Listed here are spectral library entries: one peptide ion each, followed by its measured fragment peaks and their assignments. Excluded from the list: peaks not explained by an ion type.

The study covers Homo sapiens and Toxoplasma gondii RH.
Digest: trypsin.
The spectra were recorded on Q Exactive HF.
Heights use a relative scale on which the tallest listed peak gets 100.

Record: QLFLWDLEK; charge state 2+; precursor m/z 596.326
(120.081;23) [F immonium]
(214.158;11) [a2]
(224.140;7) [b2-H2O]
(258.145;8) [y2-H2O]
(276.156;6) [y2]
(302.114;9) [int(WD)]
(371.204;11) [b3-H2O]
(372.190;7) [b3-NH3]
(389.241;19) [y3]
(415.198;23) [int(LWD)]
(484.294;11) [b4-H2O]
(504.267;37) [y4]
(544.245;6) [int(WDLE)]
(562.264;15) [int(FLWD)]
(587.322;8) [prec-H2O^2]
(671.355;8) [b5-NH3]
(690.346;100) [y5]
(785.400;66) [b6-H2O]
(803.430;58) [y6]
(898.482;16) [b7-H2O]
(950.500;95) [y7]
How sure: 99%